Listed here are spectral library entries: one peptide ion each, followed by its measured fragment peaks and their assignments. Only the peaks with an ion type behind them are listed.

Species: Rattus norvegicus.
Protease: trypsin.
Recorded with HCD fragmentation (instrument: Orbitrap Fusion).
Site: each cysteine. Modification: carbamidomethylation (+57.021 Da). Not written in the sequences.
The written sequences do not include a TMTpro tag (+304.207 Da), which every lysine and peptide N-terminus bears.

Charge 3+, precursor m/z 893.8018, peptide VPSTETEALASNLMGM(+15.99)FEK
* 120.081  48 <imm F>
* 202.082  71 <internal-SN>
* 213.087  105 <internal-TE-H2O>
* 231.098  97 <internal-TE>
* 302.134  45 <internal-TEA>
* 305.214  153 <cleaved tag>
* 376.288  161 <a1>
* 404.283  1000 <b1>
* 451.320  404 <y1>
* 562.352  51 <y2-H2O>
* 580.362  201 <y2>
* 588.367  116 <b3>
* 671.405  80 <b4-H2O>
* 689.416  120 <b4>
* 727.431  156 <y3>
* 818.458  206 <b5>
* 867.490  179 <y5-CH4SO>
* 901.494  87 <b6-H2O>
* 919.505  45 <b6>
* 931.487  59 <y5>
* 998.530  90 <y6-CH4SO>
* 1048.547  48 <b7>
* 1062.526  42 <y6>
* 1119.584  115 <b8>
Estimated confidence: 95%

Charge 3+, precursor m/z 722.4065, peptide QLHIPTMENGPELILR
* 171.113  109 <internal-PT-CO>
* 175.119  133 <y1>
* 181.097  94 <internal-PT-H2O>
* 199.108  117 <internal-PT>
* 288.203  53 <y2>
* 305.214  67 <cleaved tag>
* 340.187  40 <internal-PEL>
* 342.211  653 <b3++>
* 398.753  75 <b4++>
* 401.287  45 <y3>
* 405.278  52 <a1>
* 433.273  532 <b1>
* 459.191  55 <internal-PTME>
* 514.371  112 <y4>
* 518.362  128 <a2>
* 546.357  1000 <b2>
* 655.421  221 <a3>
* 683.416  538 <b3>
* 740.466  125 <y6>
* 768.505  49 <a4>
* 796.500  83 <b4>
* 797.489  187 <y7>
* 894.501  52 <y8-NH3>
* 911.530  222 <y8>
* 1040.573  158 <y9>
* 1171.614  132 <y10>
* 1272.661  128 <y11>
* 1351.705  44 <b9-NH3>
* 1352.692  50 <y12-NH3>
* 1369.714  541 <y12>
Estimated confidence: 99%

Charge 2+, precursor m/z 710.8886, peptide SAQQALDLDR
* 158.092  86 <y1-NH3>
* 175.119  997 <y1>
* 273.119  106 <y2-NH3>
* 290.146  94 <y2>
* 305.214  271 <cleaved tag>
* 386.203  77 <y3-NH3>
* 392.246  227 <b1>
* 403.230  1000 <y3>
* 463.283  170 <b2>
* 501.230  85 <y4-NH3>
* 591.342  172 <b3>
* 702.378  107 <y6>
* 719.400  203 <b4>
* 790.438  243 <b5>
* 830.436  95 <y7>
* 1018.549  202 <b7>
* 1029.531  82 <y9>
Estimated confidence: 99%

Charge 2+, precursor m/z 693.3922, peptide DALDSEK
* 305.215  557 <cleaved tag>
* 392.247  291 <a1>
* 420.242  1000 <b1>
* 451.320  748 <y1>
* 463.284  154 <a2>
* 491.279  577 <b2>
* 576.368  152 <a3>
* 580.362  169 <y2>
* 604.362  343 <b3>
* 667.395  759 <y3>
* 684.385  115 <p-H2O++>
* 719.390  918 <b4>
* 782.422  354 <y4>
* 806.421  188 <b5>
* 895.506  138 <y5>
* 935.464  279 <b6>
* 966.542  361 <y6>
Estimated confidence: 99%